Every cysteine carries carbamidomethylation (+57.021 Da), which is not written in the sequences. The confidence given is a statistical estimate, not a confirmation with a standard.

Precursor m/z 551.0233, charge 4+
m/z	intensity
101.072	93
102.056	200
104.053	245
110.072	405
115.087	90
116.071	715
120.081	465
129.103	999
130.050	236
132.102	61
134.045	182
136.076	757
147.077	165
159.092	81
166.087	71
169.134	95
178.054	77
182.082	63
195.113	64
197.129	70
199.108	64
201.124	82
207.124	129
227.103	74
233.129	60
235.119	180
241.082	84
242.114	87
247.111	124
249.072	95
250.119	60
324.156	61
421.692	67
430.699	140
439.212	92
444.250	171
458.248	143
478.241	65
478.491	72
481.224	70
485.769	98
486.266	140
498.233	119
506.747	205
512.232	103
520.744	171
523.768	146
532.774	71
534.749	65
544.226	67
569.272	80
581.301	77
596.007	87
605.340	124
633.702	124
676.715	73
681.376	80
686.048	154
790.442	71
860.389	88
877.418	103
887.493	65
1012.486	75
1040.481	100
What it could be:
#1 KDRDFTNYPPVKMQPHMP, probability 90%
Precursor mass error: +3.8 ppm
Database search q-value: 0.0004
Precursor neutral mass: 2200.064 Da
Stretches of unproven order: K1-N7, P10-Q14, P15-H16
Annotated peaks: {"Imm-Q": 101.072, "Imm-M": 104.053, "Imm-H": 110.072, "y1": 116.071, "Imm-F": 120.081, "Imm-Y": 136.076, "internal-PV-CO": 169.134, "internal-PP": 195.113, "internal-PV": 197.129, "internal-PH-CO": 207.124, "b2-NH3": 227.103, "internal-PH": 235.119, "y2": 247.111, "b7-NH3++": 430.699, "b7++": 439.212, "y4": 481.224, "b4-NH3": 498.233, "b8-NH3++": 512.232, "b8++": 520.744, "y9++": 532.774, "b9++": 569.272, "y10++": 581.301, "internal-PPVKMQ": 681.376, "b7-NH3": 860.389, "b7": 877.418, "a8": 1012.486, "b8": 1040.481}

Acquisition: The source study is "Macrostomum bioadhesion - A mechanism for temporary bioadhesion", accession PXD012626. The sample was prepared from Macrostomum lignano. The sample: strain: DV1; material: tail tissue; extract: deglycosylated. enzyme=Lys-N. Mass spectrometer: Q Exactive. Fragmentation method: HCD.